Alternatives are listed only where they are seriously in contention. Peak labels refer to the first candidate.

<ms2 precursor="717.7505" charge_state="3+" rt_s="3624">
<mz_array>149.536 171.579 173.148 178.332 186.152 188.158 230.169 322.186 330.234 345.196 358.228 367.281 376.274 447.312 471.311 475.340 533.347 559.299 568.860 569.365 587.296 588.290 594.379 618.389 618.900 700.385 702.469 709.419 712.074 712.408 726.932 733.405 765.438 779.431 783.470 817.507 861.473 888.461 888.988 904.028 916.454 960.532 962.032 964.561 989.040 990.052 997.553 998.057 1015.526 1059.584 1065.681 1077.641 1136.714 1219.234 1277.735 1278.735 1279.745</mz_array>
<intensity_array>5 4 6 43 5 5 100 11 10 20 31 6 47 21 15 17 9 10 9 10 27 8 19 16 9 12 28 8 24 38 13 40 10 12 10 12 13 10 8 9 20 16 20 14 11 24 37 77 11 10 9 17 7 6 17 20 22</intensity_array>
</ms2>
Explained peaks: 230.169 -> whole tag | 376.274 -> y1 | 712.408 -> prec-NH3+++ 13C | 587.296 -> b3 | 712.074 -> prec-NH3+++ | 447.312 -> y2 | 345.196 -> b1 | 916.454 -> b6 | 594.379 -> y3 | 618.389 -> y7++ | 700.385 -> b4 | 779.431 -> b10++ | 1015.526 -> b7 | 559.299 -> a3 | 569.365 -> y6++ 13C | 888.461 -> a6 | 533.347 -> y5++ | 568.860 -> y6++ | 1065.681 -> y5 | 904.028 -> y12++ | 1136.714 -> y6
Top hit: [TMT6plex]-DNQLSEVANK[TMT6plex]FAK[TMT6plex]
Estimated probability: 0.99
Modifications: a TMT 6/10/11-plex tag on the N-terminus, a TMT 6/10/11-plex tag on K10 and a TMT 6/10/11-plex tag on K13 | Molecular formula: C87[13C]12H162N21[15N]3O28 | Monoisotopic mass: 2150.2304 Da | Error: -0.3 ppm | Explained intensity: 42% | Bond coverage: 9 of 12 | Observed mass: 2150.230 Da

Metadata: Origin (species): Homo sapiens. Sample conditions: material: cultured cells. Digestion of the proteins employed trypsin. The spectra come from Orbitrap Fusion Lumos, and fragmentation was by HCD.